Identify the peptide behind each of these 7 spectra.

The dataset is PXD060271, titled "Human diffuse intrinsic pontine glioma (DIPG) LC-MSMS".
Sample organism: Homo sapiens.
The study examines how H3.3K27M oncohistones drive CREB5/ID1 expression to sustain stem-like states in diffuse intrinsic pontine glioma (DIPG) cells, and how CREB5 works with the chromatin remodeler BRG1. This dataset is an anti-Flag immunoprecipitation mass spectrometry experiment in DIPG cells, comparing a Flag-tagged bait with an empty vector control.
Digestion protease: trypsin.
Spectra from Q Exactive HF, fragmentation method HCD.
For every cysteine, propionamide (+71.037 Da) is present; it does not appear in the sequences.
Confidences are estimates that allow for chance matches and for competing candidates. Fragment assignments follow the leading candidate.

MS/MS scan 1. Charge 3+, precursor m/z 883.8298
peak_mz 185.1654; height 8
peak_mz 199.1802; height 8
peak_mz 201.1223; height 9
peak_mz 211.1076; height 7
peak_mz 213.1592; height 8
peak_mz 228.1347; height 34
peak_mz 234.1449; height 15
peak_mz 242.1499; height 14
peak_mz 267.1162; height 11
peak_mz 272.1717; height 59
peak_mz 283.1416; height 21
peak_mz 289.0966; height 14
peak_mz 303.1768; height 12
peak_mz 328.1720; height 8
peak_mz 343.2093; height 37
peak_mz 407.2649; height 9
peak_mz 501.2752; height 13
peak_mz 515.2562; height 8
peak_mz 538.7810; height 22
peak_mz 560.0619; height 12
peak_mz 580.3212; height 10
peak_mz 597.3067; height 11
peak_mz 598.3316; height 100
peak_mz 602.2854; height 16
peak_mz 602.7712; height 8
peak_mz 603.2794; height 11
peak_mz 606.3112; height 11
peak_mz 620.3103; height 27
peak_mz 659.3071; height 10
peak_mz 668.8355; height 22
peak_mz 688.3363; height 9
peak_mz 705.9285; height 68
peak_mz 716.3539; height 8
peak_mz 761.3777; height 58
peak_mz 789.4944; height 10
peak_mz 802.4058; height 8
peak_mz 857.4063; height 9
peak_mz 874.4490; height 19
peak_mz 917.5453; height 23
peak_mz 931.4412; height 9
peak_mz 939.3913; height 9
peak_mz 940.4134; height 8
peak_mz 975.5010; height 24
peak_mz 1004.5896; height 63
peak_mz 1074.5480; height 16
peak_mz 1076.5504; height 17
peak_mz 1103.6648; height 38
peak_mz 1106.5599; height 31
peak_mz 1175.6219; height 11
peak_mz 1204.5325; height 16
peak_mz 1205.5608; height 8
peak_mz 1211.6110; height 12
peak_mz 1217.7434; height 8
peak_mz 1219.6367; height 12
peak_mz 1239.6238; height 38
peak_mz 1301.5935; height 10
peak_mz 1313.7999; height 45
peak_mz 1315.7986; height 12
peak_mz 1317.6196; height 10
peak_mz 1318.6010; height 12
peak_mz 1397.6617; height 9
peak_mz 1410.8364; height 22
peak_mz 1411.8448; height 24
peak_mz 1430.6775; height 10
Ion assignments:
* 789.4944 = y6
* 917.5453 = y8 +GA
* 1004.5896 = y9 +S
* 1103.6648 = y10 +V
* 1313.7999 = y12 +PL
* 1410.8364 = y13 +P
* 705.9285 = y13(2+)
* 213.1592 = b2 +VL
* 1076.5504 = b9
* 538.7810 = b9(2+)
* 1239.6238 = b10 +Y
* 620.3103 = b10(2+)
* 668.8355 = b11(2+) +P
* 1175.6219 = b10-CH4SO
* 185.1654 = a2
* 242.1499 = GAL internal
* 407.2649 = PPLV internal
* 1411.8448 = y13+i
Top hit: VLLHLTM[Oxidation]HDYPPLVSGALQLLFR
Posterior probability: 0.90
Lower-ranked matches: none
Molecular formula: C124H197N31O31S
Species: Homo sapiens

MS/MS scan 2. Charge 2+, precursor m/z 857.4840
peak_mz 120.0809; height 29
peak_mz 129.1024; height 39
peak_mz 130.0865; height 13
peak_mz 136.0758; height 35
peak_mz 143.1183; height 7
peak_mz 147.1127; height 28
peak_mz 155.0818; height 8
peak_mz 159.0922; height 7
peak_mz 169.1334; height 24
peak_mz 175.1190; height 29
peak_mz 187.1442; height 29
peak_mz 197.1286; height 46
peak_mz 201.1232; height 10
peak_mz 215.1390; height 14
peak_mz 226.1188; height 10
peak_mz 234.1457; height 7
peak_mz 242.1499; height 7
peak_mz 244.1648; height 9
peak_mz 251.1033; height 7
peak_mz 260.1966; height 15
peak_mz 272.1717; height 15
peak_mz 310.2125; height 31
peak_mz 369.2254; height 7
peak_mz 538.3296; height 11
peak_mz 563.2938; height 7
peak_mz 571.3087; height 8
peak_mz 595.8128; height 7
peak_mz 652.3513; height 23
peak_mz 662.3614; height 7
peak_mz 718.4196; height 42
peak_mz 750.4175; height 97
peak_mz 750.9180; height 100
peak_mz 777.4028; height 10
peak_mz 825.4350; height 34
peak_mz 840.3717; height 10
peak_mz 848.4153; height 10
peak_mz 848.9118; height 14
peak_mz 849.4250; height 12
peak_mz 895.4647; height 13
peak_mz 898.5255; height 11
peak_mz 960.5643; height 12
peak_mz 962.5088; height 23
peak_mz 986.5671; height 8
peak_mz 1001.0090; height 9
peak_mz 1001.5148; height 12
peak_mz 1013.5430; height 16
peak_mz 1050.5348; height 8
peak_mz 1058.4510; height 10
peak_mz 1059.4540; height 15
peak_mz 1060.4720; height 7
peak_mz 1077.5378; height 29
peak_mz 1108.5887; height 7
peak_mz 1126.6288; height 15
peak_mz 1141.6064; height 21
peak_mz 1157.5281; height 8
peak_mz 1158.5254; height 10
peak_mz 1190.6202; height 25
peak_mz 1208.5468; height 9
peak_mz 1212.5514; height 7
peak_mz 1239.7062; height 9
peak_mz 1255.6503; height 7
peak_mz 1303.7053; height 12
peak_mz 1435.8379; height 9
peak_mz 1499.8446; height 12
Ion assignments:
* 175.1190 = y1 +R
* 563.2938 = y5
* 662.3614 = y6 +V
* 962.5088 = y9 +GKD
* 1077.5378 = y10 +D
* 1190.6202 = y11 +L
* 595.8128 = y11(2+)
* 1303.7053 = y12 +I
* 652.3513 = y12(2+)
* 750.4175 = y14(2+) +PV
* 215.1390 = b2 +TI
* 1013.5430 = y10-CH4SO
* 1126.6288 = y11-CH4SO
* 1239.7062 = y12-CH4SO
* 718.4196 = y14-CH4SO(2+)
* 197.1286 = b2-H2O
* 187.1442 = a2
* 310.2125 = IPV internal
* 750.9180 = y14(2+)+i
Top hit: TIPVILDGKDVVAM[Oxidation]AR
Posterior probability: 0.99
Lower-ranked matches: none
Molecular formula: C75H132N20O23S
Species: Homo sapiens

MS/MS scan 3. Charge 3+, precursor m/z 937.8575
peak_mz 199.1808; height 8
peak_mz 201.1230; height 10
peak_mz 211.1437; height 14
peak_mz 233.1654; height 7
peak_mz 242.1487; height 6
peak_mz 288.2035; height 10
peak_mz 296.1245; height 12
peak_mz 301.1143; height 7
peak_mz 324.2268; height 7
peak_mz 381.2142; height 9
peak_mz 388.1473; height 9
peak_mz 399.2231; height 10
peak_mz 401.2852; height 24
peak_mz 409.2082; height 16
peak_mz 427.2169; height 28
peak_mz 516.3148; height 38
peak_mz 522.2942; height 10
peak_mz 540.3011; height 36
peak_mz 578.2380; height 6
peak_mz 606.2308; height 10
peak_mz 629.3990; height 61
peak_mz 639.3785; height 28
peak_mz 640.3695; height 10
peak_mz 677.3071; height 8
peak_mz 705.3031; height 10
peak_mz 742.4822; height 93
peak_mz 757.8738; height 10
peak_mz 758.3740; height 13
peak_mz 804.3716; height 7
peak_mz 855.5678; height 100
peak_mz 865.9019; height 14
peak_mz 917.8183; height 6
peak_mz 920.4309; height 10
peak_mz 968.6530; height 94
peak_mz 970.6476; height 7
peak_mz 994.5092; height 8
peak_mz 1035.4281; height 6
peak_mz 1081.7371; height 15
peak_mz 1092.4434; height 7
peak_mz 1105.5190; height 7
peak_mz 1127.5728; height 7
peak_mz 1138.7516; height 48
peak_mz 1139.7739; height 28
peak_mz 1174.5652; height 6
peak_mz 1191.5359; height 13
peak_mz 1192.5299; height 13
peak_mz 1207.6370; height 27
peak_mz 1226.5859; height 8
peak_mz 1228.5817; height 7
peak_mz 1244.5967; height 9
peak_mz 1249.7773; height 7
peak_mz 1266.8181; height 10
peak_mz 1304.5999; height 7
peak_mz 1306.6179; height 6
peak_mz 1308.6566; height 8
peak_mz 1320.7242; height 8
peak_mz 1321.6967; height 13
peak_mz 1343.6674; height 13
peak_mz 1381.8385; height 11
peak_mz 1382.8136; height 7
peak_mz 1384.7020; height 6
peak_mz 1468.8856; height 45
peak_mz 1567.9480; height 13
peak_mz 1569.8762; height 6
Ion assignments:
* 288.2035 = y2 +IR
* 401.2852 = y3 +L
* 516.3148 = y4 +D
* 629.3990 = y5 +I
* 742.4822 = y6 +L
* 855.5678 = y7 +L
* 968.6530 = y8 +L
* 1081.7371 = y9 +L
* 1138.7516 = y10 +G
* 1266.8181 = y11 +Q
* 1381.8385 = y12 +D
* 1468.8856 = y13 +S
* 1567.9480 = y14 +V
* 427.2169 = b4
* 540.3011 = b5 +I
* 639.3785 = b6 +V
* 1244.5967 = b11
* 1343.6674 = b12 +V
* 1249.7773 = y11-NH3
* 296.1245 = b3-H2O
* 409.2082 = b4-H2O
* 522.2942 = b5-H2O
* 1226.5859 = b11-H2O
* 399.2231 = a4
* 211.1437 = PL internal
* 301.1143 = DQG internal
* 324.2268 = PLI internal
* 388.1473 = SDQG internal
Top hit: ESPLIVNTM[Oxidation]GWVSDQGLLLLIDLIR
Posterior probability: 0.99
Lower-ranked matches: none
Molecular formula: C127H211N31O38S
Species: Homo sapiens

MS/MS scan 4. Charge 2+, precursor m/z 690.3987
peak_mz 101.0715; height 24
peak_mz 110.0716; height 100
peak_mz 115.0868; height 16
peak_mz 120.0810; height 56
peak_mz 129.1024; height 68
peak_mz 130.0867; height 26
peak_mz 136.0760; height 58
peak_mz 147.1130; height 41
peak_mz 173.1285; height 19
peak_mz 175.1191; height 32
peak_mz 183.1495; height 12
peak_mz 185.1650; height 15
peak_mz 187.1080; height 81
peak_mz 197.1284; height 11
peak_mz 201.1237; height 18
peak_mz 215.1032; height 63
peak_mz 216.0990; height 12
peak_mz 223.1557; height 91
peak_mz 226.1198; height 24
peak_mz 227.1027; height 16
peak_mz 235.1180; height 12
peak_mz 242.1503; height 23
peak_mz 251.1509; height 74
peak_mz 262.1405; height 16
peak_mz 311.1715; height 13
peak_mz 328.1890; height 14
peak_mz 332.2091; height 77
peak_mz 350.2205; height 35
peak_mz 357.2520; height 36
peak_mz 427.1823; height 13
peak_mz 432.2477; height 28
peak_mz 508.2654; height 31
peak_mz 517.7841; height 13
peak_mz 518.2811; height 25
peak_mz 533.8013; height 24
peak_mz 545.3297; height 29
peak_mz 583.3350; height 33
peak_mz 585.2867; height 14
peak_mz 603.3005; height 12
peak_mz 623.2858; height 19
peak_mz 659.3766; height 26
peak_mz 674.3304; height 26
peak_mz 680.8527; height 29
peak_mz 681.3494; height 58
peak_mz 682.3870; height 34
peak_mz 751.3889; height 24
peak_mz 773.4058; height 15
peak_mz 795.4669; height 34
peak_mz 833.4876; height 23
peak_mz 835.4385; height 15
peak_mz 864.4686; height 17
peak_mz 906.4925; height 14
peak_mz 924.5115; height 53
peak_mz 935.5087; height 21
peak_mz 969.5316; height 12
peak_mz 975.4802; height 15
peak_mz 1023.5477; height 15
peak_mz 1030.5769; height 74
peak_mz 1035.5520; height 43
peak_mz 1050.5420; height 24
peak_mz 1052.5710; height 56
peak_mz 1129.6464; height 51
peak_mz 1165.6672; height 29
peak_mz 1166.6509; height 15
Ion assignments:
* 147.1130 = y1 +K
* 357.2520 = y3 +PL
* 1030.5769 = y9
* 1129.6464 = y10 +V
* 251.1509 = b2 +HI
* 350.2205 = b3 +V
* 1023.5477 = b9
* 129.1024 = y1-H2O
* 130.0867 = y1-NH3
* 332.2091 = b3-H2O
* 223.1557 = a2
* 603.3005 = PACFL internal
* 674.3304 = PACFLA internal
* 110.0716 = immonium H
* 120.0810 = immonium F
Top hit: HIVPACFLAPLK
Posterior probability: 0.90
Lower-ranked matches: none
Molecular formula: C66H106N16O14S
Species: Homo sapiens

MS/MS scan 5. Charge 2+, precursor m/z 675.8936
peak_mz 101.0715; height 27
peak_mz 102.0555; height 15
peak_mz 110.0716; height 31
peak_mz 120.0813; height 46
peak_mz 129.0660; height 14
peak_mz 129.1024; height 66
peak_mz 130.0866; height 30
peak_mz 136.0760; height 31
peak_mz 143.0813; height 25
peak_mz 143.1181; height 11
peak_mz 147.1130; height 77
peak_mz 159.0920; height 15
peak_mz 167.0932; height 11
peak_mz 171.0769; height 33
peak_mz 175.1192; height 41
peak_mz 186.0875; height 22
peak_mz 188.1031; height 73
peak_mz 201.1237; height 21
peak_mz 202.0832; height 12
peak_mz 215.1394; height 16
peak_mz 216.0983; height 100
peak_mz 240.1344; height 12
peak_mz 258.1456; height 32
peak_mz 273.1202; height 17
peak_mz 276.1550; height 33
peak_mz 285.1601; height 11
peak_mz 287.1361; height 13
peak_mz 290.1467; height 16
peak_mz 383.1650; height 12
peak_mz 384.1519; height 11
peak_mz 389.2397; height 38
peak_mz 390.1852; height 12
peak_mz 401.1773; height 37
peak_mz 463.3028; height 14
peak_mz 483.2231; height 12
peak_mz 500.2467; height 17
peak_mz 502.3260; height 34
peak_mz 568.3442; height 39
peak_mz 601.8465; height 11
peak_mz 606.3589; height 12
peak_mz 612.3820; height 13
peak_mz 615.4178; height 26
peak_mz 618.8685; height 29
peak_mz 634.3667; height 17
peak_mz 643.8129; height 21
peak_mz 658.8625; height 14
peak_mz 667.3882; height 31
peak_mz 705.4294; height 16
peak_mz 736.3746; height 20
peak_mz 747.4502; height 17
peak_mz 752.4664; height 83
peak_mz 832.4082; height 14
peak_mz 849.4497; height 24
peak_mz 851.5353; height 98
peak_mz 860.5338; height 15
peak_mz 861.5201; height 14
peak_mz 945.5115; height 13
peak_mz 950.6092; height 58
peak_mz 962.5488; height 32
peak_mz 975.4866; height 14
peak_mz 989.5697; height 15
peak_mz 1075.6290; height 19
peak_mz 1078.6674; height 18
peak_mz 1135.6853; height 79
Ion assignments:
* 147.1130 = y1 +K
* 276.1550 = y2 +E
* 389.2397 = y3 +L
* 502.3260 = y4 +L
* 752.4664 = y6 +HL
* 851.5353 = y7 +V
* 950.6092 = y8 +V
* 1078.6674 = y9 +Q
* 1135.6853 = y10 +G
* 568.3442 = y10(2+)
* 618.8685 = y11(2+) +T
* 216.0983 = b2 +NT
* 273.1202 = b3 +G
* 401.1773 = b4 +Q
* 500.2467 = b5 +V
* 736.3746 = b7 +VH
* 849.4497 = b8 +L
* 962.5488 = b9 +L
* 1075.6290 = b10 +L
* 129.1024 = y1-H2O
* 130.0866 = y1-NH3
* 258.1456 = y2-H2O
* 383.1650 = b4-H2O
* 384.1519 = b4-NH3
* 483.2231 = b5-NH3
* 945.5115 = b9-NH3
* 188.1031 = a2
* 186.0875 = GQ internal
* 287.1361 = TGQ internal
* 463.3028 = VHLL internal
* 101.0715 = immonium Q
* 102.0555 = immonium E
* 110.0716 = immonium H
Top hit: NTGQVVHLLLEK
Posterior probability: 0.99
Lower-ranked matches: none
Molecular formula: C60H103N17O18
Species: Homo sapiens

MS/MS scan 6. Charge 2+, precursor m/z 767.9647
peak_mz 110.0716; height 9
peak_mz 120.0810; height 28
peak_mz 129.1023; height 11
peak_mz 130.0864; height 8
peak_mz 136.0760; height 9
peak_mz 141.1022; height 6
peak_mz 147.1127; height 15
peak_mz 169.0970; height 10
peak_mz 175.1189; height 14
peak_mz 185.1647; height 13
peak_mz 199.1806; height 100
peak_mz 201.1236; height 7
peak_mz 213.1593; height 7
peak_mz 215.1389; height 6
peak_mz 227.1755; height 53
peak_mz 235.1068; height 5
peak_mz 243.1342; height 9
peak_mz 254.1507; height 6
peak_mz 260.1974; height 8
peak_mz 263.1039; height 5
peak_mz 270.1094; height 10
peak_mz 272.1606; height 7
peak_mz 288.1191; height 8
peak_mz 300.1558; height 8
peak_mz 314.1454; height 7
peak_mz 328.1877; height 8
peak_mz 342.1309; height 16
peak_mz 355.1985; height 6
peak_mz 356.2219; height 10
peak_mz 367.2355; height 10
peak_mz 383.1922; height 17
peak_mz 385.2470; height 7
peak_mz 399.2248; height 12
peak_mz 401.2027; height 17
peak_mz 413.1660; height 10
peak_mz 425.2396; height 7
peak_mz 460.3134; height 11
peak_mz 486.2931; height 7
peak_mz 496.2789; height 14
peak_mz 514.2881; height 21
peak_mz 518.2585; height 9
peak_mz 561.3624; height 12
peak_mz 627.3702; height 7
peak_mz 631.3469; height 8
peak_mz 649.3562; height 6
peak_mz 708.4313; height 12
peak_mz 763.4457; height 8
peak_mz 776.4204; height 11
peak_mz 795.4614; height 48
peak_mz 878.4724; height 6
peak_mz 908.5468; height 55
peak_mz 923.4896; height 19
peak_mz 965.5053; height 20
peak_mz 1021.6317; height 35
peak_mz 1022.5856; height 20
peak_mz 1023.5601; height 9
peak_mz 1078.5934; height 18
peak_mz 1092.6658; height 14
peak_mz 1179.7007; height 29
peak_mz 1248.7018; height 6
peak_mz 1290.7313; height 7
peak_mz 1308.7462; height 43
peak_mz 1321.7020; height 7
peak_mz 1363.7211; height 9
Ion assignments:
* 147.1127 = y1 +K
* 260.1974 = y2 +I
* 460.3134 = y4 +SL
* 561.3624 = y5 +T
* 708.4313 = y6 +F
* 795.4614 = y7 +S
* 908.5468 = y8 +L
* 1021.6317 = y9 +I
* 1092.6658 = y10 +A
* 1179.7007 = y11 +S
* 1308.7462 = y12 +E
* 227.1755 = b2 +II
* 356.2219 = b3 +E
* 514.2881 = b5 +SA
* 627.3702 = b6 +I
* 129.1023 = y1-H2O
* 130.0864 = y1-NH3
* 1290.7313 = y12-H2O
* 425.2396 = b4-H2O
* 496.2789 = b5-H2O
* 199.1806 = a2
* 486.2931 = a5
* 201.1236 = LS internal
* 215.1389 = IE-CO internal
* 235.1068 = SF internal
* 243.1342 = IE internal
* 254.1507 = SAI-H2O internal
* 270.1094 = ESA-H2O internal
* 272.1606 = SAI internal
* 288.1191 = ESA internal
* 385.2470 = SAIL internal
* 401.2027 = IESA internal
* 120.0810 = immonium F
Top hit: IIESAILSFTSLIK
Posterior probability: 0.99
Lower-ranked matches: none
Molecular formula: C72H123N15O21
Species: Homo sapiens

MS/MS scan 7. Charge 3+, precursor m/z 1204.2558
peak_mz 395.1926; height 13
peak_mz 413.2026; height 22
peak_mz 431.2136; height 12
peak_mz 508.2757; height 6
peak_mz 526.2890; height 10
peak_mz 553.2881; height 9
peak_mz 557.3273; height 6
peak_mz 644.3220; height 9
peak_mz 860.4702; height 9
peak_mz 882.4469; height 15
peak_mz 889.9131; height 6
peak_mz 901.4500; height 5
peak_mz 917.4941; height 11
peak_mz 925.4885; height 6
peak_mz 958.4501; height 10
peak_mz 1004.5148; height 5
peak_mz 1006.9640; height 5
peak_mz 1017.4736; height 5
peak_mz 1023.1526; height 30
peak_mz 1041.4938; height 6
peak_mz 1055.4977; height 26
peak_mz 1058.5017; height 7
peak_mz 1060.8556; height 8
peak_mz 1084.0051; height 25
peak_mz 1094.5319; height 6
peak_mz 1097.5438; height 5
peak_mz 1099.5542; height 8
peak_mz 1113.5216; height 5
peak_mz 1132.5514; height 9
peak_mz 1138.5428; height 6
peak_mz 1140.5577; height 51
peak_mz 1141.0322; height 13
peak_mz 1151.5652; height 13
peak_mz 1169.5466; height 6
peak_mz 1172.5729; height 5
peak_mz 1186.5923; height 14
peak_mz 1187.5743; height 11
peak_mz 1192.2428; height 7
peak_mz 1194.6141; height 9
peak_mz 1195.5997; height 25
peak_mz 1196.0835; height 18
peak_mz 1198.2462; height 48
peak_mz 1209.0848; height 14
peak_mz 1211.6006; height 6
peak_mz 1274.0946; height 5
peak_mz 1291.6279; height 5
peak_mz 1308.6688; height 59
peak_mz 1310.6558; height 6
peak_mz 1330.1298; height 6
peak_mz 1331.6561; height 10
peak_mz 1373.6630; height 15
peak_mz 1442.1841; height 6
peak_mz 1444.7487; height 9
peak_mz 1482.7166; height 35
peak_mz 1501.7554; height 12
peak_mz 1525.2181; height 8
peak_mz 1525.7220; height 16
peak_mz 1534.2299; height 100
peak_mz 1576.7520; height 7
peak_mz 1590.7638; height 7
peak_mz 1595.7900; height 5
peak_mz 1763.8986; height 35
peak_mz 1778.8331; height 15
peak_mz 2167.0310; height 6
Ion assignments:
* 553.2881 = y5
* 860.4702 = y8 +PPL
* 917.4941 = y9 +G
* 1004.5148 = y10 +S
* 1778.8331 = y21
* 889.9131 = y21(2+)
* 958.4501 = y22(2+) +H
* 1006.9640 = y23(2+) +P
* 1055.4977 = y24(2+) +P
* 2167.0310 = y25 +G
* 1084.0051 = y25(2+)
* 1140.5577 = y26(2+) +L
* 1209.0848 = y27(2+) +H
* 1330.1298 = y29(2+) +LE
* 1373.6630 = y30(2+) +S
* 1442.1841 = y31(2+) +H
* 1534.2299 = y33(2+) +PS
* 1590.7638 = y34(2+) +L
* 1094.5319 = y35(3+) +T
* 431.2136 = b4
* 1194.6141 = b11
* 1331.6561 = b12 +H
* 1444.7487 = b13 +L
* 1501.7554 = b14 +G
* 1525.2181 = y33-H2O(2+)
* 1525.7220 = y33-NH3(2+)
* 413.2026 = b4-H2O
* 526.2890 = b5-H2O
* 1198.2462 = precursor-H2O(3+)
Top hit: ESLTLPSHSLEHLGPPHGGGGGGGSNSSSGPPLGPSHR
Posterior probability: 0.90
Lower-ranked matches: none
Molecular formula: C152H236N50O53
Species: Homo sapiens